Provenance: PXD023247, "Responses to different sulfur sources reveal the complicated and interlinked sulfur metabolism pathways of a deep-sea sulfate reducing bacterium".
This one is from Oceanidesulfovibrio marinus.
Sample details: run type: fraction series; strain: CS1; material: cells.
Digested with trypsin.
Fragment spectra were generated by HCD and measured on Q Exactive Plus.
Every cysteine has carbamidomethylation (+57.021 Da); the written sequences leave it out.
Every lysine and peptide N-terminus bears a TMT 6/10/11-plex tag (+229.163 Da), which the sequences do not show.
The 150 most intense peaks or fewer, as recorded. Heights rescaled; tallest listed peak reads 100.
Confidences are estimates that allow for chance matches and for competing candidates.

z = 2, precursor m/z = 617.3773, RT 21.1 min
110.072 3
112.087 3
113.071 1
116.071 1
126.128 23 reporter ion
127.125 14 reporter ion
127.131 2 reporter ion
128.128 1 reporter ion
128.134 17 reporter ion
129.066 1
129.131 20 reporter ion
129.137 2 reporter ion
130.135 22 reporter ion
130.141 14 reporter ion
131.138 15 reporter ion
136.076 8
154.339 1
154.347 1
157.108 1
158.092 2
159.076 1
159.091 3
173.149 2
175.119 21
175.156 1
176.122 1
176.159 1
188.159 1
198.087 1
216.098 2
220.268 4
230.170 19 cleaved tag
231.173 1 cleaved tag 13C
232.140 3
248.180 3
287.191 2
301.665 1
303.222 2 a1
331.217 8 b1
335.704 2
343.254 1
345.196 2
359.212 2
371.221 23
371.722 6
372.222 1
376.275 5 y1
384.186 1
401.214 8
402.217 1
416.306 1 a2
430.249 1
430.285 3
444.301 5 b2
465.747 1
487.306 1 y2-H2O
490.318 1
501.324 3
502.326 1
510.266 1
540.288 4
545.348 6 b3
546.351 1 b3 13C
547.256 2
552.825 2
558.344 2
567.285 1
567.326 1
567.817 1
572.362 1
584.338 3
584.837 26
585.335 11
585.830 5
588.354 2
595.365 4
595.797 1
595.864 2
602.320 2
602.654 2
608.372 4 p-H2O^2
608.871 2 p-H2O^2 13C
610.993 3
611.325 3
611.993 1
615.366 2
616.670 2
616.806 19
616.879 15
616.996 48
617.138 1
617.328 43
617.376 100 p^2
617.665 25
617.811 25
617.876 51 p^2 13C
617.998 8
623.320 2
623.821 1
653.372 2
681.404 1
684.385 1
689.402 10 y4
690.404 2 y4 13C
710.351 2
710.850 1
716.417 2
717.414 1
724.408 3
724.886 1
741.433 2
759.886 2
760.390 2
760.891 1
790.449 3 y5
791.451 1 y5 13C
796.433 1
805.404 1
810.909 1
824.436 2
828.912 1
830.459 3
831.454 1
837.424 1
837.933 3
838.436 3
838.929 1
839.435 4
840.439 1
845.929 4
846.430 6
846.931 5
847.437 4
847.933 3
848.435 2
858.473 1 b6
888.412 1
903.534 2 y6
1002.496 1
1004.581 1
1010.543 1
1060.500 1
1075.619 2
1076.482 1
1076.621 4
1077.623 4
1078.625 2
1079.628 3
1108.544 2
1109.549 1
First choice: TLTPSEK
ID confidence: moderate, 65%
Runners-up: anything else - very low, 35%